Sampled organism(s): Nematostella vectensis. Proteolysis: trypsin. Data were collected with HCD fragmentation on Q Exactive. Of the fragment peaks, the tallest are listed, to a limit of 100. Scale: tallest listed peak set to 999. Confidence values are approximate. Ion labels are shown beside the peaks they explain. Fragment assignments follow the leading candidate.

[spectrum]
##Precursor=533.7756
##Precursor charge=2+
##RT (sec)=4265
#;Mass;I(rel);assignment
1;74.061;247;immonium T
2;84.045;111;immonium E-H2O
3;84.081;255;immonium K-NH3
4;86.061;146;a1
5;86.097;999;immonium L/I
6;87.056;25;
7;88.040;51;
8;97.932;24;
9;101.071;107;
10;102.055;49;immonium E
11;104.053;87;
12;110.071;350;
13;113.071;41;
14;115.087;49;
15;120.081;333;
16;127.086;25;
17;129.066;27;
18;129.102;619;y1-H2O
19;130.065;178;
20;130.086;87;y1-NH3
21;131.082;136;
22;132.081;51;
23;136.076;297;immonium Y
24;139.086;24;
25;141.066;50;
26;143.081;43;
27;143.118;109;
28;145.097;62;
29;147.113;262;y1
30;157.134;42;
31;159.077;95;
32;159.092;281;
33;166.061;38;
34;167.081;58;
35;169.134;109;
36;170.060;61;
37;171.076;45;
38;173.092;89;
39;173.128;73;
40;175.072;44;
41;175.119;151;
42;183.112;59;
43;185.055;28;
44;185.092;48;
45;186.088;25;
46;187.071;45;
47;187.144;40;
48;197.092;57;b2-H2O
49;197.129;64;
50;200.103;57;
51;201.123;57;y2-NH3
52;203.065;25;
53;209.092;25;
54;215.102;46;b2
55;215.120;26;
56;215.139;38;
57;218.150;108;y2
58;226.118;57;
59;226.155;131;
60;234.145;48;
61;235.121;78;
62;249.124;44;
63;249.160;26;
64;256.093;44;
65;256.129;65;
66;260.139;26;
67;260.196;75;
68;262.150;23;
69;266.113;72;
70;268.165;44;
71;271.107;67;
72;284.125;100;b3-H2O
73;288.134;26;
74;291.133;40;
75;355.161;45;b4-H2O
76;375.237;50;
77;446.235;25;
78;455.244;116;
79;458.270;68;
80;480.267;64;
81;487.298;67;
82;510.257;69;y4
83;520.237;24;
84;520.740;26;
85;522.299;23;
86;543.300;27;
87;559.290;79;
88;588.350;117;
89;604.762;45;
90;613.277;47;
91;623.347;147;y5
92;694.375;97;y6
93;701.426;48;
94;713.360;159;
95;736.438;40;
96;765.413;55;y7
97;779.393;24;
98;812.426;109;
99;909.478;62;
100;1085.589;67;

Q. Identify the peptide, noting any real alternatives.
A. (ac)-ATSAAIYEAK - 99%

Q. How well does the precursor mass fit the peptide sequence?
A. Theoretical m/z 533.7744; mass error +2.3 ppm.

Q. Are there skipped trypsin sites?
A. The peptide contains none.

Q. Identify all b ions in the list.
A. b2.